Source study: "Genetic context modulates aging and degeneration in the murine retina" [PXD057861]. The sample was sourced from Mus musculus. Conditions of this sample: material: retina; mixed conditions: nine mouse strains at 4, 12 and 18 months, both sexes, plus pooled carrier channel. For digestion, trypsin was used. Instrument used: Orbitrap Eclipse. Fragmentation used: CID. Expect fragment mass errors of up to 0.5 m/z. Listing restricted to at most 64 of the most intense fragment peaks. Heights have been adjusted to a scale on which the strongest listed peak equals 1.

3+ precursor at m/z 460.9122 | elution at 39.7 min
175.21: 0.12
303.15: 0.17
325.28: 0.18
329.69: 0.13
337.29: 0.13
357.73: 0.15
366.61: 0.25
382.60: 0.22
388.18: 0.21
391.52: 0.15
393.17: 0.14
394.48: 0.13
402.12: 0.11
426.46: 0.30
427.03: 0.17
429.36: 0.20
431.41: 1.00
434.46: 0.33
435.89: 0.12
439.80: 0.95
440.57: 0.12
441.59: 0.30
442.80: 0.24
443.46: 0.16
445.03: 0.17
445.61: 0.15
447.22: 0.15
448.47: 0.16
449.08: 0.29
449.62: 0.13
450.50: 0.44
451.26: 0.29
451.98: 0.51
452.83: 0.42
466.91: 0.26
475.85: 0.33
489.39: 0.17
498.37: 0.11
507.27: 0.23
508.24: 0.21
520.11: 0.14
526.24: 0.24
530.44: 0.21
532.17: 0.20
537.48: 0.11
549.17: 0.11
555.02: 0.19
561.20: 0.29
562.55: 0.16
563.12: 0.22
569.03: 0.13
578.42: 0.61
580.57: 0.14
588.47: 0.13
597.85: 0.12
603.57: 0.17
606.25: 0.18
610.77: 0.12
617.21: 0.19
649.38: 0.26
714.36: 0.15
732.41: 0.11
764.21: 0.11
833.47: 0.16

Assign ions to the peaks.
mz,ion
175.21,y1
303.15,y2
431.41,y3
530.44,y4
732.41,y6
507.27,b2
578.42,b3
649.38,b4
426.46,b6++
475.85,b7++
489.39,b2-H2O

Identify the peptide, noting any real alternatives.
(+304.21)-MAAADSVQQR (confidence 99%)